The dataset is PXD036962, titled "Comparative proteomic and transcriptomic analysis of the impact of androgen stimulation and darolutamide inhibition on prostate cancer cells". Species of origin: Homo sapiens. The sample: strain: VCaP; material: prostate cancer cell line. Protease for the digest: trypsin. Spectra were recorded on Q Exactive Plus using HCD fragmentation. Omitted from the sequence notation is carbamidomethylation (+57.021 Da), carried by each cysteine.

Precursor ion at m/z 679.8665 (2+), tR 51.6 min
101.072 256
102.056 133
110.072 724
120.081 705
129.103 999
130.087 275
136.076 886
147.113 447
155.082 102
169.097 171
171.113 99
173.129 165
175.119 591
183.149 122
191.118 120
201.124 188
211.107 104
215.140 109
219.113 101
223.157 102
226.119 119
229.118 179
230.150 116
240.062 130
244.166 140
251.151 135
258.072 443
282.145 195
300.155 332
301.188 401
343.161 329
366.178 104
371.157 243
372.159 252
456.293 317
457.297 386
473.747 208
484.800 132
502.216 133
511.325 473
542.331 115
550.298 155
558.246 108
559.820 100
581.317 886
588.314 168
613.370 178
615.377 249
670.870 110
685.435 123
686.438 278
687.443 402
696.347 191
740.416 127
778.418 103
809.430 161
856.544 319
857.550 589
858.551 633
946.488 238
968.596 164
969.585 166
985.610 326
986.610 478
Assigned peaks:
- 175.119: y1 +R
- 581.317: y5
- 696.347: y6 +D
- 809.430: y7 +I
- 229.118: b2 +[Formyl]-VT
- 300.155: b3 +A
- 550.298: b5 +IH
- 778.418: b7 +ID
- 946.488: b9 +PA
- 473.747: b9²⁺
- 211.107: b2-H2O
- 282.145: b3-H2O
- 201.124: a2
- 670.870: prec-H2O²⁺
- 366.178: int. HID
- 110.072: imm(H)
Candidate sequences:
1) [Formyl]-VTAIHIDPATHR [55%]
2) VT[Formyl]AIHIDPATHR [25%]
Neutral mass: 1357.718 Da